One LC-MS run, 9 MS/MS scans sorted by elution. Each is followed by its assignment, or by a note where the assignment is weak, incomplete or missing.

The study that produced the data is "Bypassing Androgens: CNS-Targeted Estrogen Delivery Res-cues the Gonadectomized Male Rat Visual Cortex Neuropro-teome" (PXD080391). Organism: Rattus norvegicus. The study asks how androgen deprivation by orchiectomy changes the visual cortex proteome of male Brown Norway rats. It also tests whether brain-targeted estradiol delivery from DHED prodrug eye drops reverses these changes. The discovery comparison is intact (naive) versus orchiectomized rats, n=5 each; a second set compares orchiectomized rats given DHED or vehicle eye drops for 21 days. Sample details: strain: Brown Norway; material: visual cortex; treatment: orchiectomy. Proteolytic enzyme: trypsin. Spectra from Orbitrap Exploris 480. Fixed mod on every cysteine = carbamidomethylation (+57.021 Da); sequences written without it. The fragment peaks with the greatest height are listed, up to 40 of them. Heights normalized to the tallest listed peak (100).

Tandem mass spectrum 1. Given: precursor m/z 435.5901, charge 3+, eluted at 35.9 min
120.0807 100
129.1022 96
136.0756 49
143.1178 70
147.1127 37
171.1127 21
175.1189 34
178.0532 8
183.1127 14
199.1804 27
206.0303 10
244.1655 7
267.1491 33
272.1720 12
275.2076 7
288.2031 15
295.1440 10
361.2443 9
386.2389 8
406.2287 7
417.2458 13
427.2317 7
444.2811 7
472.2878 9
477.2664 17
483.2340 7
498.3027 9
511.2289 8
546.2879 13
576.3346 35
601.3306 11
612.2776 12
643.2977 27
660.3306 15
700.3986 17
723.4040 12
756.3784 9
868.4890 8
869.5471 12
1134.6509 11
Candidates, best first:
  GIAGEKFDIVKK (90%)
Elemental formula: C60H101N15O17
Mass error: -1.2 ppm
Identified fragments: 147.1127 -> y_1, 275.2076 -> y_2, 1134.6509 -> y_10, 171.1127 -> b_2, 129.1022 -> y_1-H2O, 143.1178 -> a_2, 120.0807 -> imm F
Likely interfering peptide: FFVASTAK [z=2] - 295.1440 -> b_2, 406.2287 -> y_4, 477.2664 -> y_5, 576.3346 -> y_6, 723.4040 -> y_7

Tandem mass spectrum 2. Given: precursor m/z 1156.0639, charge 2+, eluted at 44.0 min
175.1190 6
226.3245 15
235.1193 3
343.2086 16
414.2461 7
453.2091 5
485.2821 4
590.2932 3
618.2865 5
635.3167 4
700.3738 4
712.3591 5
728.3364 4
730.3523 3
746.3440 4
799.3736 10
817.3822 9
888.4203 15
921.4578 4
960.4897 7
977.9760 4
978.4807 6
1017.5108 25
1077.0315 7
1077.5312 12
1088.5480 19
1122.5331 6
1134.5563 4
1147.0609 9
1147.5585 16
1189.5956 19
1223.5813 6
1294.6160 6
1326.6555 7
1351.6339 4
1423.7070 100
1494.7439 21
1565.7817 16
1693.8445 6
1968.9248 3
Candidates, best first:
  TGPTGGFQAAPHTAGPYSQAAPAR (99%)
Elemental formula: C101H151N31O32
Mass error: -0.4 ppm
Identified fragments: 175.1190 -> y_1, 343.2086 -> y_3, 414.2461 -> y_4, 485.2821 -> y_5, 700.3738 -> y_7, 960.4897 -> y_9, 1017.5108 -> y_10, 1088.5480 -> y_11, 1189.5956 -> y_12, 1326.6555 -> y_13, 1423.7070 -> y_14, 712.3591 -> y_14^2+, 1494.7439 -> y_15, 1565.7817 -> y_16, 1693.8445 -> y_17, 977.9760 -> y_20^2+, 1077.0315 -> y_22^2+, 618.2865 -> b_7, 746.3440 -> b_8, 817.3822 -> b_9, 888.4203 -> b_10, 1122.5331 -> b_12, 1223.5813 -> b_13, 1294.6160 -> b_14, 1351.6339 -> b_15, 1968.9248 -> b_21, 453.2091 -> b_6-H2O, 728.3364 -> b_8-H2O, 799.3736 -> b_9-H2O, 590.2932 -> a_7, 1147.0609 -> parent-H2O^2+, 1147.5585 -> parent-NH3^2+, 235.1193 -> int. PH, 978.4807 -> y_20^2+ iso1, 1077.5312 -> y_22^2+ iso1

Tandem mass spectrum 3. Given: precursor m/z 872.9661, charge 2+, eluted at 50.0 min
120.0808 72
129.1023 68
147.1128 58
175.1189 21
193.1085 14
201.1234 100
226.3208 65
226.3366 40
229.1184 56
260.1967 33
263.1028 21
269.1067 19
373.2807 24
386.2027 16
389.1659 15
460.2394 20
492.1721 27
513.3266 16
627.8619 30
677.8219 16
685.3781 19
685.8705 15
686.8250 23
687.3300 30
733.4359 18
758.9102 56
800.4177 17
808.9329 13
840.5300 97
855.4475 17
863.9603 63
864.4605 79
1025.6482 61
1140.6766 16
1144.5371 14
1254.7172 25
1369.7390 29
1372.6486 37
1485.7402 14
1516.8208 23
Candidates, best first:
  EVFDNDGKPRVDILK (99%)
Elemental formula: C77H125N21O25
Mass error: +1.2 ppm
Identified fragments: 147.1128 -> y_1, 260.1967 -> y_2, 373.2807 -> y_3, 840.5300 -> y_7, 1025.6482 -> y_9, 513.3266 -> y_9^2+, 1140.6766 -> y_10, 1254.7172 -> y_11, 627.8619 -> y_11^2+, 1369.7390 -> y_12, 685.3781 -> y_12^2+, 1516.8208 -> y_13, 758.9102 -> y_13^2+, 229.1184 -> b_2, 1372.6486 -> b_12, 686.8250 -> b_12^2+, 1485.7402 -> b_13, 129.1023 -> y_1-H2O, 677.8219 -> b_12-H2O^2+, 201.1234 -> a_2, 863.9603 -> parent-H2O^2+, 263.1028 -> int. FD, 492.1721 -> int. FDND, 120.0808 -> imm F, 687.3300 -> b_12^2+ iso1, 864.4605 -> parent-H2O^2+ iso1

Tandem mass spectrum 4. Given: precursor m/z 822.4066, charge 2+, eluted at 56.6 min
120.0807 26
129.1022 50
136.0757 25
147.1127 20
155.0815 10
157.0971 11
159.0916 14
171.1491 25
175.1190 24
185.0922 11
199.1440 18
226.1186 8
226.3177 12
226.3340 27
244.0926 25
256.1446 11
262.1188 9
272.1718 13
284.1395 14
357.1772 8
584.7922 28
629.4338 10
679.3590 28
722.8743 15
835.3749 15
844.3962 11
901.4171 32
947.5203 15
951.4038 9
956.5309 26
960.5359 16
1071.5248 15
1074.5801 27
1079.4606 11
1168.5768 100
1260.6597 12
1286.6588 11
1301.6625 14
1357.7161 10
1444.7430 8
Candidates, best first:
  SSSLTPGLGGPESMAPR (90%)
Elemental formula: C68H114N20O25S
Mass error: +0.1 ppm
Identified fragments: 175.1190 -> y_1, 272.1718 -> y_2, 844.3962 -> y_8, 901.4171 -> y_9, 1071.5248 -> y_11, 1168.5768 -> y_12, 584.7922 -> y_12^2+, 244.0926 -> b_3-H2O, 357.1772 -> b_4-H2O

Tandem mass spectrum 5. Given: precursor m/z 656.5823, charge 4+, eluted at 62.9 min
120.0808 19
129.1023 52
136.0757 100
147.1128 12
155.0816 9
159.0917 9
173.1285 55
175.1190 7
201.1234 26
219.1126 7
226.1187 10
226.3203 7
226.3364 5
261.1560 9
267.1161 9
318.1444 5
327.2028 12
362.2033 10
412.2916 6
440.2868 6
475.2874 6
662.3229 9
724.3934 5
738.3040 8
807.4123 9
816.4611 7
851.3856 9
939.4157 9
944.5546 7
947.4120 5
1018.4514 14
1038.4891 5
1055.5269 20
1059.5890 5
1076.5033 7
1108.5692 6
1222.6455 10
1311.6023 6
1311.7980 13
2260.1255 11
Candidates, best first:
  SLYPGYKNYTDVYDKNNLLTNK (90%)
Elemental formula: C119H179N29O38
Mass error: +1.3 ppm
Identified fragments: 147.1128 -> y_1, 261.1560 -> y_2, 362.2033 -> y_3, 475.2874 -> y_4, 816.4611 -> y_7, 944.5546 -> y_8, 1059.5890 -> y_9, 1222.6455 -> y_10, 2260.1255 -> y_19, 201.1234 -> b_2, 129.1023 -> y_1-H2O, 173.1285 -> a_2, 155.0816 -> int. PG, 318.1444 -> int. YPG, 136.0757 -> imm Y

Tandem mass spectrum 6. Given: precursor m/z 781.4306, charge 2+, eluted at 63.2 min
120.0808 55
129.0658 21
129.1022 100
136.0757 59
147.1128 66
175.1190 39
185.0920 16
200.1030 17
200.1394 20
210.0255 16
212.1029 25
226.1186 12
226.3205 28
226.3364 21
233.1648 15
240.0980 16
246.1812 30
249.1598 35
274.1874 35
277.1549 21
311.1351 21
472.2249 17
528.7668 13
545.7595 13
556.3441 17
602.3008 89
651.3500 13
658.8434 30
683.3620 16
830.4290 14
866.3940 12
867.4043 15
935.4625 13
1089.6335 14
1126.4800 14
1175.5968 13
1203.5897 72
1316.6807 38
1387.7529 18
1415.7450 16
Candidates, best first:
  IFHERFPFELVK (50%)
  IFHERFPFEIVK (50%)
Mass alone cannot separate the I and L versions.
Identified fragments, taking the likeliest candidate: 147.1128 -> y_1, 246.1812 -> y_2, 651.3500 -> y_10^2+, 683.3620 -> b_5, 830.4290 -> b_6, 1203.5897 -> b_9, 602.3008 -> b_9^2+, 1316.6807 -> b_10, 658.8434 -> b_10^2+, 1415.7450 -> b_11, 129.1022 -> y_1-H2O, 233.1648 -> a_2, 1175.5968 -> a_9, 1387.7529 -> a_11, 120.0808 -> imm F

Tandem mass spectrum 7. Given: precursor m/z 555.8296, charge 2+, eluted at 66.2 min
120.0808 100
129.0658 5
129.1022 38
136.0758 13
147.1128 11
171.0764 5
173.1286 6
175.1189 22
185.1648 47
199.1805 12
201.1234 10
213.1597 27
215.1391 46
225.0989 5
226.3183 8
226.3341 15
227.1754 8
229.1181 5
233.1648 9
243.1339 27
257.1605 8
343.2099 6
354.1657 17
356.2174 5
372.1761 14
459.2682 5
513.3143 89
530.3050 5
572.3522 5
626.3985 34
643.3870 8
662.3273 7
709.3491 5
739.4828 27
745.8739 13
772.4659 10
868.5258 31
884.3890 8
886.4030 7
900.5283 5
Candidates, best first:
  ELEIIPLQR (99%)
Elemental formula: C50H87N13O15
Mass error: +0.2 ppm
Identified fragments: 175.1189 -> y_1, 513.3143 -> y_4, 257.1605 -> y_4^2+, 626.3985 -> y_5, 739.4828 -> y_6, 868.5258 -> y_7, 243.1339 -> b_2, 372.1761 -> b_3, 354.1657 -> b_3-H2O, 215.1391 -> a_2, 199.1805 -> int. II-CO, 227.1754 -> int. II, 356.2174 -> int. LEI

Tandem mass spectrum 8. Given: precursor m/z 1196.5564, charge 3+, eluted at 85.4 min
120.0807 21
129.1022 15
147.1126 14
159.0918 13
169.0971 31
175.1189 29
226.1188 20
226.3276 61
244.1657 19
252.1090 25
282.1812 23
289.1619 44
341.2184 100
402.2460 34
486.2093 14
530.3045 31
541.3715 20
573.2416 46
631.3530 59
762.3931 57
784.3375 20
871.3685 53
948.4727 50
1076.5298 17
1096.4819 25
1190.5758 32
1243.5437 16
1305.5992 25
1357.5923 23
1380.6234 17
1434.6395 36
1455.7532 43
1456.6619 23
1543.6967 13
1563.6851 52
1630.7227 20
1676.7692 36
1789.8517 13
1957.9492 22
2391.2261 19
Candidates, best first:
  HNSFSPNSPQFNVSSPALLEEDNQWMTQINR (99%)
Elemental formula: C155H231N45O52S
Mass error: -1.7 ppm
Identified fragments: 175.1189 -> y_1, 289.1619 -> y_2, 402.2460 -> y_3, 530.3045 -> y_4, 631.3530 -> y_5, 762.3931 -> y_6, 948.4727 -> y_7, 1076.5298 -> y_8, 1190.5758 -> y_9, 1305.5992 -> y_10, 1434.6395 -> y_11, 1563.6851 -> y_12, 1676.7692 -> y_13, 1789.8517 -> y_14, 1957.9492 -> y_16, 252.1090 -> b_2, 486.2093 -> b_4, 573.2416 -> b_5, 784.3375 -> b_7, 871.3685 -> b_8, 1096.4819 -> b_10, 1243.5437 -> b_11, 1357.5923 -> b_12, 1456.6619 -> b_13, 1543.6967 -> b_14, 1630.7227 -> b_15, 169.0971 -> int. PA, 226.1188 -> int. PQ, 282.1812 -> int. PAL, 120.0807 -> imm F, 159.0918 -> imm W

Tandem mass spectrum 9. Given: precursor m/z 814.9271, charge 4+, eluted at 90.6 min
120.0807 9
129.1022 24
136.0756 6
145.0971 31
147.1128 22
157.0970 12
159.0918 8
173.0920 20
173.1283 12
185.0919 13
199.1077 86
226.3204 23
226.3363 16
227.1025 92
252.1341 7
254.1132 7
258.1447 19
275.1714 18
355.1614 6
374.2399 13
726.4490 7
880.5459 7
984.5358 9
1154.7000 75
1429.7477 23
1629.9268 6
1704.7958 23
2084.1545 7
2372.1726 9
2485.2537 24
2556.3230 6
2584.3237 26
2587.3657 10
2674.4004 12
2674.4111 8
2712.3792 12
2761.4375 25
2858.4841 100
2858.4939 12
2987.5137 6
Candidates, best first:
  ATPEPSSTLSSDTVSRLEEDVRNLNAIVQK (90%)
Elemental formula: C136H230N40O52
Mass error: +6.4 ppm
Identified fragments: 147.1128 -> y_1, 275.1714 -> y_2, 374.2399 -> y_3, 1154.7000 -> y_10, 2084.1545 -> y_18, 2587.3657 -> y_23, 2674.4004 -> y_24, 2761.4375 -> y_25, 2858.4841 -> y_26, 1429.7477 -> y_26^2+, 2987.5137 -> y_27, 173.0920 -> b_2, 129.1022 -> y_1-H2O, 258.1447 -> y_2-NH3, 252.1341 -> b_3-H2O, 145.0971 -> a_2, 157.0970 -> int. PS-CO, 185.0919 -> int. PS, 199.1077 -> int. TP, 227.1025 -> int. PE